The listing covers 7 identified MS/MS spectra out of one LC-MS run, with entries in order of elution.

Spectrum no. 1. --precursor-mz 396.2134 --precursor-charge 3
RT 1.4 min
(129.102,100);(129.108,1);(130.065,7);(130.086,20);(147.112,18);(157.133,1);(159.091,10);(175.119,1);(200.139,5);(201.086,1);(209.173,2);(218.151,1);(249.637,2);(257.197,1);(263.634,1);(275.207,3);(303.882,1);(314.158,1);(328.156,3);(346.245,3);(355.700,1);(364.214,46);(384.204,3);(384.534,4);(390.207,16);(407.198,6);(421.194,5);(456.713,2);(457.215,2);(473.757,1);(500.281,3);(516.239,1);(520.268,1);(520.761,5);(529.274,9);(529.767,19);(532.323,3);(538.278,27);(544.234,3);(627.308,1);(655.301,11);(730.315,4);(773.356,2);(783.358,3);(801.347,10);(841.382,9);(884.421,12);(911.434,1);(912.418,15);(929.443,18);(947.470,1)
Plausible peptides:
1. KM[Oxidation]DQPPQAKK 90%
Monoisotopic mass: 1185.6176 Da
Mass error: +0.7 ppm
Protein: Heat shock 70 kDa protein 4 (HSPA4, P34932)
Order not shown by the fragments: M2-Q7
Matched peaks: y1-H2O (129.102), y1-NH3 (130.086), y1 (147.112), y2-H2O (257.197), y2 (275.207), y3 (346.245), precursor-H2O+++ (390.207), b7++ (421.194), b8++ (456.713), b8++ M+1 (457.215), b9++ (520.761), y9++ (529.767), b7 (841.382), a8 (884.421), b8 (912.418)

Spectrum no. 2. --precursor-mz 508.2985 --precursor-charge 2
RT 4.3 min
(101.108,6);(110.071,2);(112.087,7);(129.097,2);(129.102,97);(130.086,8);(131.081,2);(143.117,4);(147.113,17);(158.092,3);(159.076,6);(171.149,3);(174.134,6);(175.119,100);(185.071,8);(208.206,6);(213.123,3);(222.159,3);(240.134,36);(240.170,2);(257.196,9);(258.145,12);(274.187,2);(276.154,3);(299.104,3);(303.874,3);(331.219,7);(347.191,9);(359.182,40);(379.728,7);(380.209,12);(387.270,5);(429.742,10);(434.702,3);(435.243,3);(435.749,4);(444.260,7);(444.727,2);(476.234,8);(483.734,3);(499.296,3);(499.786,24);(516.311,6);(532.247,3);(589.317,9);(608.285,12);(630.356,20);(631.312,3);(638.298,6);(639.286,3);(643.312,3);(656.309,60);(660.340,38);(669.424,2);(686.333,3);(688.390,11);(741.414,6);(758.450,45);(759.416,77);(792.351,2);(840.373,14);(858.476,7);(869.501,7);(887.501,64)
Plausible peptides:
1. KEKNELVR 99%
Monoisotopic mass: 1014.5822 Da
Mass error: +0.2 ppm
Protein: DnaJ homolog subfamily C member 21 (DNAJC21, Q5F1R6)
Order not shown by the fragments: none
Matched peaks: a1 (101.108), imm R-NH3 (112.087), y1-NH3 (158.092), y1 (175.119), b2-H2O (240.134), b2 (258.145), y2 (274.187), y6++ (379.728), y3 (387.270), y7-H2O++ (435.243), precursor-H2O++ (499.296), precursor-NH3++ (499.786), y4 (516.311), y5 (630.356), y6 (758.450), y7 (887.501)
Looks chimeric with: KKAVIEAEK/2 at m/z 508.31, with y1 (147.113), b2 (257.196), y2 (276.154), y3 (347.191), y4 (476.234), y5 (589.317), b6 (669.424), y6 (688.390)

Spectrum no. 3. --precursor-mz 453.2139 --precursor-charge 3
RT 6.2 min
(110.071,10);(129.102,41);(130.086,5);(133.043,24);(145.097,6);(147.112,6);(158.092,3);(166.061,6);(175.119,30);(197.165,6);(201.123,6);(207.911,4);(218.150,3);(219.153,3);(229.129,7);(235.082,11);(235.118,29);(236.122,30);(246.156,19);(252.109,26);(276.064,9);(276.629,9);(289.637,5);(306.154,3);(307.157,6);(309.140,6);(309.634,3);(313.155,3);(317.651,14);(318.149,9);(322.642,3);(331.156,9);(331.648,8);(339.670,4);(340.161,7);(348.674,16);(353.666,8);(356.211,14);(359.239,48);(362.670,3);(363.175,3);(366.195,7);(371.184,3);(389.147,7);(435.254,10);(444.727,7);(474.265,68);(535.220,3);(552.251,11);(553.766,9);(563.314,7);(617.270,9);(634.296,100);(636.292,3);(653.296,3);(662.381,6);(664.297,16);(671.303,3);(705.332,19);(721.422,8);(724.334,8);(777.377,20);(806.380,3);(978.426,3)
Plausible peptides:
1. NHKGDTAC[Carbamidomethyl]DLAR 99%
Monoisotopic mass: 1356.6204 Da
Mass error: -0.4 ppm
Protein: Cyclin-dependent kinase 4 inhibitor C (CDKN2C, P42773)
Order not shown by the fragments: N1-H2, G4-D5
Matched peaks: imm H (110.071), imm C(cam) (133.043), y1-NH3 (158.092), y1 (175.119), y2-NH3 (229.129), b2-NH3 (235.082), y2 (246.156), b2 (252.109), int C[Carbamidomethyl]D (276.064), b5++ (276.629), y5-NH3++ (309.140), y5++ (317.651), b6-H2O++ (318.149), b7-H2O++ (353.666), y3 (359.239), b7++ (362.670), b3-NH3 (363.175), int C[Carbamidomethyl]DL (389.147), y4 (474.265), b5-NH3 (535.220), b5 (552.251), y10++ (553.766), y5-NH3 (617.270), y5 (634.296), b6 (653.296), y6 (705.332), b7 (724.334), y7 (806.380), y9 (978.426)

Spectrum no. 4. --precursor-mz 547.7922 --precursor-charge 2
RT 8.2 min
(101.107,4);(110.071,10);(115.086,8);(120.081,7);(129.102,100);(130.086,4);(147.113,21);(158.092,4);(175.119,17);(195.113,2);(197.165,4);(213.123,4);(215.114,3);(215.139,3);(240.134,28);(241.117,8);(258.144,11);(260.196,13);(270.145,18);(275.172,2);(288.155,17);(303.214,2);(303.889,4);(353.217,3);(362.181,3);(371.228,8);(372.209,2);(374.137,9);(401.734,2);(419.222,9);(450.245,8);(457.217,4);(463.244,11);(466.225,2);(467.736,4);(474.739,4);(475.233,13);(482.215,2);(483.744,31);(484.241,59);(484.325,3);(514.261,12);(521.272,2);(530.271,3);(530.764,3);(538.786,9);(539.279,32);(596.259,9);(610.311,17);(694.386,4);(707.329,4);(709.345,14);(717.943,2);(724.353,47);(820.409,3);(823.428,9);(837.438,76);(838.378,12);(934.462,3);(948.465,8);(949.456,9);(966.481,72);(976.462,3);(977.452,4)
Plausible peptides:
1. KEINFC[Carbamidomethyl]RK 99%
Monoisotopic mass: 1093.5702 Da
Mass error: -0.4 ppm
Protein: Cytosolic Fe-S cluster assembly factor NUBP1 (NUBP1, P53384)
Order not shown by the fragments: none
Matched peaks: a1 (101.107), imm F (120.081), y1-H2O (129.102), y1-NH3 (130.086), y1 (147.113), b2-H2O (240.134), b2-NH3 (241.117), b2 (258.144), y2 (303.214), b3-H2O (353.217), b3 (371.228), y6++ (419.222), y3 (463.244), b7-NH3++ (466.225), b7++ (474.739), y7-NH3++ (475.233), y7++ (483.744), precursor-H2O++ (538.786), precursor-NH3++ (539.279), y4 (610.311), y5-NH3 (707.329), y5 (724.353), y6-NH3 (820.409), y6 (837.438), b7 (948.465), y7-NH3 (949.456), y7 (966.481)

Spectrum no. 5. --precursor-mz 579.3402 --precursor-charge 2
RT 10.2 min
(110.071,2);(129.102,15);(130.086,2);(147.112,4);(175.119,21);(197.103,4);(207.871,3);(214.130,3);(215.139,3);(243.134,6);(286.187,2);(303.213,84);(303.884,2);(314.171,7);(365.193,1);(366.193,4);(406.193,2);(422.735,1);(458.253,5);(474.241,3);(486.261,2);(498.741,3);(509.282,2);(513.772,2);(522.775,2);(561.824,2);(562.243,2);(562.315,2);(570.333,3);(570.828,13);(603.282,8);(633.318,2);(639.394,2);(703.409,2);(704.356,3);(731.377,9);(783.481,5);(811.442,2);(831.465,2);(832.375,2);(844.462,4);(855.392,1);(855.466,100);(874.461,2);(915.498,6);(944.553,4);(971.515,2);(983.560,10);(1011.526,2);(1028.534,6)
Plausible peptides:
1. GRLQAITDKR 99%
Monoisotopic mass: 1156.6677 Da
Mass error: -1.6 ppm
Protein: Palmdelphin (PALMD, Q9NP74)
Order not shown by the fragments: G1-R2, A5-I6, T7-D8
Matched peaks: y1 (175.119), b2-NH3 (197.103), b2 (214.130), int IT (215.139), y2-NH3 (286.187), y2 (303.213), b5-NH3 (509.282), precursor-H2O++ (570.333), precursor-NH3++ (570.828), b6 (639.394), y6 (703.409), y7 (831.465), b8 (855.466), y8 (944.553), b9 (983.560)
Looks chimeric with: KGPGLAVQSGDK/2 at m/z 578.82, with y1 (147.112), y4 (406.193), y6 (633.318), y7 (704.356), y9 (874.461), y10 (971.515), y11 (1028.534)

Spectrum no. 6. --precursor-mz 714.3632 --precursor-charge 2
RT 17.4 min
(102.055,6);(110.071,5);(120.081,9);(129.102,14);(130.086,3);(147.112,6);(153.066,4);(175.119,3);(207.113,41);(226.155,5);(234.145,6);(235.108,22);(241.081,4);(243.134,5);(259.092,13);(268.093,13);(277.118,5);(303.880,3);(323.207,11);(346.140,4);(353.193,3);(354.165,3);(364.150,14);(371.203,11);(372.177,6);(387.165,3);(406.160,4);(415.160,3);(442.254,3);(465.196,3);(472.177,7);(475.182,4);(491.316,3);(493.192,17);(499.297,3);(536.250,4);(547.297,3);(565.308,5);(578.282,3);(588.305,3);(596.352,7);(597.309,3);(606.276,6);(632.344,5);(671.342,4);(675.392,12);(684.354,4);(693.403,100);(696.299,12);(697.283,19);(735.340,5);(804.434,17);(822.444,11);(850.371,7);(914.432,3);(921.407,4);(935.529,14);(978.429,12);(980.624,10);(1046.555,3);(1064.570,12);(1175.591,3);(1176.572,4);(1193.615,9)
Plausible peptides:
1. SFEELEPPKHSK 99%
Monoisotopic mass: 1426.7092 Da
Mass error: +1.8 ppm
Protein: Phosphorylase b kinase regulatory subunit beta (PHKB, Q93100)
Order not shown by the fragments: S1-F2
Matched peaks: imm E (102.055), imm H (110.071), imm F (120.081), y1-H2O (129.102), y1-NH3 (130.086), y1 (147.112), a2 (207.113), int PK (226.155), y2 (234.145), b2 (235.108), int EE-H2O (241.081), int EL (243.134), int EE (259.092), int FE (277.118), int PPK (323.207), b3-H2O (346.140), y3-H2O (353.193), int EEL-H2O (354.165), b3 (364.150), y3 (371.203), int EEL (372.177), int FEE (406.160), a4 (465.196), b4-H2O (475.182), b4 (493.192), y4 (499.297), int PPKHS (547.297), a5 (578.282), y10-H2O++ (588.305), y5 (596.352), y10++ (597.309), b5 (606.276), y6-H2O (675.392), y6 (693.403), y7-H2O (804.434), y7 (822.444), y8 (935.529), y9-H2O (1046.555), y9 (1064.570), b10-H2O (1176.572), y10 (1193.615)

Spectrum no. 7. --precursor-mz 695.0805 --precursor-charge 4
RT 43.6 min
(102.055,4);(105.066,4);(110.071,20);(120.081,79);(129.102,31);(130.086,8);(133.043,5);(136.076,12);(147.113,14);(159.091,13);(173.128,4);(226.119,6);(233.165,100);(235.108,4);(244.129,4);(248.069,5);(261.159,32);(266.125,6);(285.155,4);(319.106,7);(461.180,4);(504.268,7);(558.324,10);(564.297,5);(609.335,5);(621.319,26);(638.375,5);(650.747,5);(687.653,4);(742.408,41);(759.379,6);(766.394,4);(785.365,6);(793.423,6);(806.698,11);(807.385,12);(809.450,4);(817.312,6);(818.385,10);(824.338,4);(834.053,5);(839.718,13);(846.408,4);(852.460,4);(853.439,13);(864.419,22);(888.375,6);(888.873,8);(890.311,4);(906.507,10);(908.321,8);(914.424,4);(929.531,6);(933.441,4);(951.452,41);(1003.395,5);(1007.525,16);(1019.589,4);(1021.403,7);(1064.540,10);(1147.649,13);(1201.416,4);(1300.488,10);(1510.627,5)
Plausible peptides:
1. FIVDGWHEM[Oxidation]DAENPLHQPSPSLNK 90%
Monoisotopic mass: 2776.2915 Da
Mass error: +0.5 ppm
Protein: Hydroxyacyl-coenzyme A dehydrogenase, mitochondrial (HADH, Q16836)
Order not shown by the fragments: F1-I2, D4-D10, A11-N13, P14-L15, H16-Q17, P18-S19, P20-L22
Matched peaks: imm E (102.055), imm H (110.071), imm F (120.081), y1-H2O (129.102), y1-NH3 (130.086), y1 (147.113), imm W (159.091), int QP (226.119), a2 (233.165), y2-NH3 (244.129), b2 (261.159), int HQ (266.125), y9++ (504.268), y5 (558.324), y11++ (609.335), y7 (742.408), y14++ (766.394), y21+++ (806.698), b22+++ (839.718), y8-H2O (852.460), y8-NH3 (853.439), y9 (1007.525)

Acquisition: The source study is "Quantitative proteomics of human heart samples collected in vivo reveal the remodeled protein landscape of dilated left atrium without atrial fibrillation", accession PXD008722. Derived from Homo sapiens. Recorded for this sample: material: right atrium biopsy; clinical group: mitral valve regurgitation; fraction: 8. The protease used was trypsin. MS/MS on Q Exactive, fragmentation by HCD.